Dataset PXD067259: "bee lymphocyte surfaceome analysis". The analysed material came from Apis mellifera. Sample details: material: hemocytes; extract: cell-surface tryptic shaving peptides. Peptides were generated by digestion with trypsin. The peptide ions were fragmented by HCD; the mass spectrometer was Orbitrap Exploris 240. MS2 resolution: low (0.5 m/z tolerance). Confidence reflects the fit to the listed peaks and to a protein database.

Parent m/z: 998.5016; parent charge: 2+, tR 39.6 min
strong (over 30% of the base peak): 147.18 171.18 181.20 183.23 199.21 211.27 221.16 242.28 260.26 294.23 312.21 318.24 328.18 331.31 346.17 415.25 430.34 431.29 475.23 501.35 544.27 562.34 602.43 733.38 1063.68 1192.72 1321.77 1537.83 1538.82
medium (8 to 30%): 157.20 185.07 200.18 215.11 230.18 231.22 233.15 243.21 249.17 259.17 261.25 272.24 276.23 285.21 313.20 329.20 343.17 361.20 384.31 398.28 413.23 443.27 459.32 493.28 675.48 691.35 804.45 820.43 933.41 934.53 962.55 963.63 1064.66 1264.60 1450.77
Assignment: IPTFSEEETTQMTAVAIK - 99%
Molecular formula: C87H142N20O31S
Monoisotopic mass: 1994.9871 Da
Mass error: +0.8 ppm
Intensity explained: 46%
Cleavages seen: 15 of 17
Organism: Apis mellifera
Order not fixed by the main ion series: I1-P2, T10-Q11
Matched peaks: {"147.18": "y1", "183.23": "a2", "211.27": "b2", "242.28": "y2-H2O", "260.26": "y2", "294.23": "b3-H2O", "312.21": "b3", "331.31": "y3", "430.34": "y4", "459.32": "b4", "501.35": "y5", "602.43": "y6", "675.48": "b6", "733.38": "y7", "804.45": "b7", "933.41": "b8", "962.55": "y9", "963.63": "y9 13C", "1063.68": "y10", "1064.66": "y10 13C", "1192.72": "y11", "1321.77": "y12", "1450.77": "y13", "1537.83": "y14", "1538.82": "y14 13C"}